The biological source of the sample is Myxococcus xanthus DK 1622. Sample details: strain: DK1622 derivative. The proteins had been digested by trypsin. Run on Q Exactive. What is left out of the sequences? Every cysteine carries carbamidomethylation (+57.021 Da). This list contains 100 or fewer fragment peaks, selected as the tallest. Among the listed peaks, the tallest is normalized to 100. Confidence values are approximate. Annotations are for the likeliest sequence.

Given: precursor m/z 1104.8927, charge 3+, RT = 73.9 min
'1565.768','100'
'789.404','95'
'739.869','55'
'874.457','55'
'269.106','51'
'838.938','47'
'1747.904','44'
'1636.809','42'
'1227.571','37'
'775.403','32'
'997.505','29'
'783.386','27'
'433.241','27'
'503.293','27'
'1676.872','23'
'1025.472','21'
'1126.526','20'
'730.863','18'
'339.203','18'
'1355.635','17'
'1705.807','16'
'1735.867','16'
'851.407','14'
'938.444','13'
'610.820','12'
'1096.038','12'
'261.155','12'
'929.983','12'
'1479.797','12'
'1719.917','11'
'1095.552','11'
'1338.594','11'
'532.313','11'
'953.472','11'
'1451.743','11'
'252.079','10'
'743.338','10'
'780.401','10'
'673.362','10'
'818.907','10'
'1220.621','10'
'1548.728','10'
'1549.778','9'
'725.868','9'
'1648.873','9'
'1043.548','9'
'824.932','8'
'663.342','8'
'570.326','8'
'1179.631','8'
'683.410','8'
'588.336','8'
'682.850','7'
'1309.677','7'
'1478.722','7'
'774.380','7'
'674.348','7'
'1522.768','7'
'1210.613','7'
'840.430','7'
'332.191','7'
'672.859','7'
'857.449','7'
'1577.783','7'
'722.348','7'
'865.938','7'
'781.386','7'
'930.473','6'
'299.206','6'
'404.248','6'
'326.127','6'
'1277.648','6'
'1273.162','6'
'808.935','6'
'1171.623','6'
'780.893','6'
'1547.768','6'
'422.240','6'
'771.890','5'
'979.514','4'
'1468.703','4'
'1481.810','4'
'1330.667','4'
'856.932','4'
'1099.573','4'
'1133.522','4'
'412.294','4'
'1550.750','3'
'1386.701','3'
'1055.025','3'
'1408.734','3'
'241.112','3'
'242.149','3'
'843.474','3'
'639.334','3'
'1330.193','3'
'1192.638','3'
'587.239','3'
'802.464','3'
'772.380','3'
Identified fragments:
| m/z | ion |
|---|---|
| 261.155 | y(2) |
| 332.191 | y(3) |
| 433.241 | y(4) |
| 532.313 | y(5) |
| 663.342 | y(6) |
| 851.407 | y(8) |
| 938.444 | y(9) |
| 1025.472 | y(10) |
| 1126.526 | y(11) |
| 1227.571 | y(12) |
| 1355.635 | y(13) |
| 1468.703 | y(14) |
| 1565.768 | y(15) |
| 783.386 | y(15)^2 |
| 1636.809 | y(16) |
| 818.907 | y(16)^2 |
| 1735.867 | y(17) |
| 1522.768 | y(30)^2 |
| 269.106 | b(2) |
| 326.127 | b(3) |
| 587.239 | b(5) |
| 743.338 | b(6) |
| 953.472 | b(8) |
| 1220.621 | b(11) |
| 610.820 | b(11)^2 |
| 1277.648 | b(12) |
| 639.334 | b(12)^2 |
| 682.850 | b(13)^2 |
| 1478.722 | b(14) |
| 739.869 | b(14)^2 |
| 1577.783 | b(15) |
| 789.404 | b(15)^2 |
| 1676.872 | b(16) |
| 838.938 | b(16)^2 |
| 1747.904 | b(17) |
| 874.457 | b(17)^2 |
| 979.514 | b(19)^2 |
| 1043.548 | b(20)^2 |
| 1338.594 | y(13)-17 |
| 1547.768 | y(15)-18 |
| 1548.728 | y(15)-17 |
| 774.380 | y(15)-18^2 |
| 730.863 | b(14)-18^2 |
| 780.401 | b(15)-18^2 |
| 780.893 | b(15)-17^2 |
| 865.938 | b(17)-17^2 |
| 241.112 | a(2) |
| 1192.638 | a(11) |
| 1648.873 | a(16) |
| 1719.917 | a(17) |
| 242.149 | internal LQ |
| 339.203 | internal PLQ |
Call: MHGFNRPLGPIGSNVVAPLQTTSSGMMVTANK (99%)
Modified residues: none; Molecular formula: C142H234N42O43S3; Calculated mass: 3311.6577 Da; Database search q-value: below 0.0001; From protein: Transcriptional regulator MrpC (mrpC, Q1D244); Organism: Myxococcus xanthus; Order not fixed by the main ion series: M1-H2, F4-N5, P7-L8, G9-I11, G25-M26, N31-K32